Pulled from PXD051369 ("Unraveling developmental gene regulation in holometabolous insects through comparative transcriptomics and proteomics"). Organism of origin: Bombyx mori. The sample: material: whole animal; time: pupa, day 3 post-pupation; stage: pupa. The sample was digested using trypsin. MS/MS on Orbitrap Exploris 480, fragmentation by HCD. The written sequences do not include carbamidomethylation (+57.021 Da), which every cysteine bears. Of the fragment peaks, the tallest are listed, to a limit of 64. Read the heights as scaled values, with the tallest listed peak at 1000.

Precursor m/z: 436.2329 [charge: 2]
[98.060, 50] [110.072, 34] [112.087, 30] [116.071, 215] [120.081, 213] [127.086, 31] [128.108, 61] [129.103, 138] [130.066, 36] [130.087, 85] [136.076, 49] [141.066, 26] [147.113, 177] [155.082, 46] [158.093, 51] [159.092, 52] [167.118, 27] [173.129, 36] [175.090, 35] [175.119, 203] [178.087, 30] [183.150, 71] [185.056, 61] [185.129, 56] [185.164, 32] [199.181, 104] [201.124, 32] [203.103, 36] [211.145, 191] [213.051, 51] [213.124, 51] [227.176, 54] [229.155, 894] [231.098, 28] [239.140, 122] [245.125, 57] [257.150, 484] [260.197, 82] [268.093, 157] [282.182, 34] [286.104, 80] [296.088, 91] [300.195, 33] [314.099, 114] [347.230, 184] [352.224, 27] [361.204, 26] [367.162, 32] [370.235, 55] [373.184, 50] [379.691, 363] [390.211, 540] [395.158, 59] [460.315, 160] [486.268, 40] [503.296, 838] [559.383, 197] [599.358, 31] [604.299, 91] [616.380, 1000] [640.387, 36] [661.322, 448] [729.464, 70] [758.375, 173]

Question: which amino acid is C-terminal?
Arginine, symbol R.

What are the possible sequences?
LPGGWWR, 0.98

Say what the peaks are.
y1: 175.119
y4: 604.299
y5: 661.322
y6: 758.375
y6^2+: 379.691
b2: 211.145
y1-NH3: 158.093
a2: 183.150
R-NH3 immonium: 112.087
W immonium: 159.092

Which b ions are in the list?
b2.